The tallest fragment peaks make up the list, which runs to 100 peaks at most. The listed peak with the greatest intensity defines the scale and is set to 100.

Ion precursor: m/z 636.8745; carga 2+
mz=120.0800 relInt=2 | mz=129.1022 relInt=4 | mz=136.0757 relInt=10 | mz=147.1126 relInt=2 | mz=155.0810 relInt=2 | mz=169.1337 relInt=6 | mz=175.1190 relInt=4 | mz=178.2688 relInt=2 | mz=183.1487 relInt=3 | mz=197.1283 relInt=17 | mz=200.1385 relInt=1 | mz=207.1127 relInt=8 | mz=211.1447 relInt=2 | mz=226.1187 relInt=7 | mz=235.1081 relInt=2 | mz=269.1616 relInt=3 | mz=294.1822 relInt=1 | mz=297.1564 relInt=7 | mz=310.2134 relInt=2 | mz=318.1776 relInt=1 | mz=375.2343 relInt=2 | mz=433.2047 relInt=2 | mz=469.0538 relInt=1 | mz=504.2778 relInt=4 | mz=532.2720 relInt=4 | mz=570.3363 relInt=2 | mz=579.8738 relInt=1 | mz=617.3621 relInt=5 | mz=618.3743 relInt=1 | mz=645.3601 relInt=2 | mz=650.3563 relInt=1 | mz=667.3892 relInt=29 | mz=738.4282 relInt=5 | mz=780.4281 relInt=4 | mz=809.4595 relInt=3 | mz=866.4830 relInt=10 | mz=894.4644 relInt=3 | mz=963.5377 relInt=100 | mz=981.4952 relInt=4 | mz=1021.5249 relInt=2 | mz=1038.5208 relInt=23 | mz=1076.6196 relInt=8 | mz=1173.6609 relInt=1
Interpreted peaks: int PG 155.0810, a2 169.1337, y1 175.1190, int PI-CO 183.1487, b2 197.1283, int PI 211.1447, int PGA 226.1187, int PGAA 297.1564, b3 310.2134, y6 570.3363, y7-NH3 650.3563, y7 667.3892, y8 738.4282, y9 809.4595, y10 866.4830, y11 963.5377, y12 1076.6196
Hits:
- VPIPGAAPGPGIAR: confident
PTMs: none
Formula: C58H97N17O15
Calculated monoisotopic mass: 1271.7350 Da
Cleavages seen: 8 of 13
Source protein: Sm protein B (g.17936, A0A1B6FJJ6)
Location: 94-107
Measured neutral mass: 1271.734 Da
Residues whose order the peaks leave open: V1-P2, G9-A13

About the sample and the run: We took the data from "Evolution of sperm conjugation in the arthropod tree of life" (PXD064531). The sample: organism: Lepyronia quadrangularis; material: spermatostyles (pooled from several males); extract: SDS-PAGE gel slice, in-gel tryptic digest; fraction: gel slice 4. The proteins were cleaved with trypsin. Data acquired on Orbitrap Fusion Lumos.